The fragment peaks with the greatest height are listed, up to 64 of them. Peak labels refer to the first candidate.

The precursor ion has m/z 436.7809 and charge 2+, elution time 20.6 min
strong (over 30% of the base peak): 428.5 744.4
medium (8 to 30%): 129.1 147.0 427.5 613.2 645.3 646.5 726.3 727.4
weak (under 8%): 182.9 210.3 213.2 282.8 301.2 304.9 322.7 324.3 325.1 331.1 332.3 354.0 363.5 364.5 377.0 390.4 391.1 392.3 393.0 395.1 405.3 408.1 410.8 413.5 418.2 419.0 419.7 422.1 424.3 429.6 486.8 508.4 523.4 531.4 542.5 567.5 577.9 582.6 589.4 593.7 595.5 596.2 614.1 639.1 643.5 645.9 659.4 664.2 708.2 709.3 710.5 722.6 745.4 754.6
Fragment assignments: 428.5: prec-NH3²⁺; 744.4: y7; 645.3: y6; 726.3: b7; 427.5: prec-H2O²⁺; 727.4: b7 13C; 147.0: y1; 613.2: b6; 129.1: y1-H2O; 709.3: b7-NH3; 745.4: y7 13C; 596.2: b6-NH3; 331.1: y3; 708.2: b7-H2O; 710.5: b7-NH3 13C; 614.1: b6 13C
Hits:
1. KVNSIAIK, 99%
Modified residues: none | Chemical formula: C39H73N11O11 | Monoisotopic mass: 871.5491 Da | Mass error: -2.1 ppm | Share of listed intensity explained: 71% | Bonds covered: 5 of 7 | From protein: Dissimilatory-type sulfite reductase subunit beta (dsrB_1, A0ABQ0E8Y1) | Residues: 247-254 | Observed mass: 871.547 Da | Order taken from the database: N3-I5

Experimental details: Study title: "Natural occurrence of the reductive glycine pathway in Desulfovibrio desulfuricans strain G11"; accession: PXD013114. Taxon: Desulfovibrio falkowii. Experimental condition: strain: G11 (DSM 7057); material: cells; medium: heterotrophic (acetate/H2/CO2/sulphate); time: late exponential phase. Peptides were produced with trypsin as the protease. Spectra were acquired by CID fragmentation; the instrument was LTQ Orbitrap. Fragments were measured at unit resolution, so match them within 0.5 m/z.